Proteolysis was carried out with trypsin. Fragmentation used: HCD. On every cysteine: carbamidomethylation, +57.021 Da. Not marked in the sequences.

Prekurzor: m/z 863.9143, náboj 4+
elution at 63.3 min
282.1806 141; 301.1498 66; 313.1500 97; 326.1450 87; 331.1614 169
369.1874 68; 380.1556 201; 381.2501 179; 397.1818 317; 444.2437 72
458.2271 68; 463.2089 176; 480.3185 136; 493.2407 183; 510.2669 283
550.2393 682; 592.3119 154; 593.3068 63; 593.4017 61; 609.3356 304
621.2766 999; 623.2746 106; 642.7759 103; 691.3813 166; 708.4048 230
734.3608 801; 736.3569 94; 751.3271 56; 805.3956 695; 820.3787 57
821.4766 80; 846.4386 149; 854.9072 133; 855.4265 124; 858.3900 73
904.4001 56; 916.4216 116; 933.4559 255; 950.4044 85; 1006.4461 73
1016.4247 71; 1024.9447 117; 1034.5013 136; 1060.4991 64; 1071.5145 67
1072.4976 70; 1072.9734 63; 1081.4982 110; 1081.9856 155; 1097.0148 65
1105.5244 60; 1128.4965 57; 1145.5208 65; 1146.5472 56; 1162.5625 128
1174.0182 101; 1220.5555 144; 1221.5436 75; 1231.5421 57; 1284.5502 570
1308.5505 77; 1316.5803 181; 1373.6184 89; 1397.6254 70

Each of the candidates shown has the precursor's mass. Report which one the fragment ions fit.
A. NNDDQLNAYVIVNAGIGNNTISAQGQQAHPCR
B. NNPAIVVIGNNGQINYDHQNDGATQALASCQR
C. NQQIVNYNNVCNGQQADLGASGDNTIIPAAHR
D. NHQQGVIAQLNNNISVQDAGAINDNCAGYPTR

The answer is B.

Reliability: 99%
Fragment ions: int. PAI 282.1806 | int. ATQ 301.1498 | b3 326.1450 | a4 369.1874 | b4-NH3 380.1556 | int. PAIV 381.2501 | b4 397.1818 | y8-H2O++ 458.2271 | y3 463.2089 | int. PAIVV 480.3185 | b5-NH3 493.2407 | b5 510.2669 | y4 550.2393 | b6-NH3 592.3119 | int. PAIVVI 593.4017 | b6 609.3356 | y5 621.2766 | b7-NH3 691.3813 | b7 708.4048 | y6 734.3608 | y7 805.3956 | b8 821.4766 | y8-NH3 916.4216 | y8 933.4559 | y18-NH3++ 1016.4247 | y18++ 1024.9447 | y9 1034.5013 | y19-NH3++ 1072.9734 | y19++ 1081.4982 | y20++ 1145.5208 | y11 1162.5625 | y21++ 1174.0182 | y24++ 1316.5803 | y13-H2O 1373.6184